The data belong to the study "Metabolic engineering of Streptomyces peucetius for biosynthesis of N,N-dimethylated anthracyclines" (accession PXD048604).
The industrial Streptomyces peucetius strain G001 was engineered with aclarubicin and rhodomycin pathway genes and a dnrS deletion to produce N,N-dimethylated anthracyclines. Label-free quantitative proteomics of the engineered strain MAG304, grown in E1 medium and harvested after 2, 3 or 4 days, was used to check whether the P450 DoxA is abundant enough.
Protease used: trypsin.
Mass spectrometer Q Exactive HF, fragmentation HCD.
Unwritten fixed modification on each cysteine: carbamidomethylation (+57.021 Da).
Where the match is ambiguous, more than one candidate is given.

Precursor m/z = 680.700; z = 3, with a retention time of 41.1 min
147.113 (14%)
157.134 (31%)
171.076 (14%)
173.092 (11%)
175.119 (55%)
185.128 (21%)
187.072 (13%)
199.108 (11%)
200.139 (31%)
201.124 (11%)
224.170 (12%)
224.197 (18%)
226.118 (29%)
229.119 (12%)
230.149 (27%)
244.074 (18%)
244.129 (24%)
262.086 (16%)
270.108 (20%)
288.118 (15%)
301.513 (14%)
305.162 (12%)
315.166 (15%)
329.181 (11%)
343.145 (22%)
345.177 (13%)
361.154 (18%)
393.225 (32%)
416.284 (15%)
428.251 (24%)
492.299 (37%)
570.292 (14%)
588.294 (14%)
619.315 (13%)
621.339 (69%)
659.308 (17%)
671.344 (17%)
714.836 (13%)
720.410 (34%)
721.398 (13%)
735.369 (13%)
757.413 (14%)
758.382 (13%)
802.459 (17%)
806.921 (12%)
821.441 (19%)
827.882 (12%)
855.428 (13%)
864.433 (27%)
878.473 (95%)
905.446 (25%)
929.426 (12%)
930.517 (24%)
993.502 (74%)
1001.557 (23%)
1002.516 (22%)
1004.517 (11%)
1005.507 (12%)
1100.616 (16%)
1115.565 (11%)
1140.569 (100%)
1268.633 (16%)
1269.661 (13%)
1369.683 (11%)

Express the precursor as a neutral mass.
The m/z less the proton mass (1.00728), all multiplied by 3, is 2039.078 Da.

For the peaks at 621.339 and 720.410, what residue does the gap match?
The difference is 99.071, which corresponds to valine (V), residue mass 99.068.

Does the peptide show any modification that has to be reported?
None.

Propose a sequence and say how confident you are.
LAKDTAATKFDGTVEVAFR
How sure: firm

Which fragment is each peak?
[(157.134, "a2"), (173.092, "internal-TA"), (175.119, "y1"), (185.128, "b2"), (200.139, "internal-AK"), (201.124, "internal-TV"), (229.119, "internal-VE"), (230.149, "internal-TK"), (244.129, "internal-KD"), (270.108, "internal-DTA-H2O"), (288.118, "internal-DTA"), (305.162, "y2-NH3"), (315.166, "internal-AKD"), (345.177, "internal-KDT"), (393.225, "y3"), (428.251, "b4"), (621.339, "y5"), (720.410, "y6"), (806.921, "y15^2"), (855.428, "y16-H2O^2"), (864.433, "y16^2"), (878.473, "y8"), (993.502, "y9"), (1140.569, "y10")]

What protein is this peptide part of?
Large ribosomal subunit protein uL1 (rplA, A0ABY6I9X2), residues 28 to 46.